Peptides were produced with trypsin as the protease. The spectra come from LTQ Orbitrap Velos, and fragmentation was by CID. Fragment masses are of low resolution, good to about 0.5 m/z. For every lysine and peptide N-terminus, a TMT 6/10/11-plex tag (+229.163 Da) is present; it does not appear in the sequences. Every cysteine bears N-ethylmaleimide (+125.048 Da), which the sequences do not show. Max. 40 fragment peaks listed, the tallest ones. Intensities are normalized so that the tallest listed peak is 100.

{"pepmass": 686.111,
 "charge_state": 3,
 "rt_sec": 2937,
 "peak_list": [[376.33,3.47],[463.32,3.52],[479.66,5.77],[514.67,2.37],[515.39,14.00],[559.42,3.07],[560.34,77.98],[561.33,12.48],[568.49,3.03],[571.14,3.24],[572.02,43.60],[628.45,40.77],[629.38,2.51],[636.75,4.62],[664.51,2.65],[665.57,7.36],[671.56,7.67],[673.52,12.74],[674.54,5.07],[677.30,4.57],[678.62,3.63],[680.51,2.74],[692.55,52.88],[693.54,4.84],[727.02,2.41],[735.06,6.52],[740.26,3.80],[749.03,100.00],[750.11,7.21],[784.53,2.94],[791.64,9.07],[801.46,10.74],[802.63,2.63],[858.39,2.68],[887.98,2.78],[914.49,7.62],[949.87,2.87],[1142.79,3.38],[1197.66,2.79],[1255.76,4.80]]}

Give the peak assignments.
376.33 is y1+ +K | 463.32 is y2+ +S | 560.34 is y3+ +P | 673.52 is y4+ +L | 801.46 is y5+ +Q | 914.49 is y6+ +I | 515.39 is b6++ | 1142.79 is b7+ +I | 572.02 is b7++ | 1255.76 is b8+ +I | 628.45 is b8++ | 692.55 is b9++ +Q | 749.03 is b10++ +L | 784.53 is y5-NH3+ | 559.42 is a1+ | 561.33 is y3+ isotope | 674.54 is y4+ isotope | 802.63 is y5+ isotope

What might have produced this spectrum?
#1 KVNGTAIIQLPSK 99%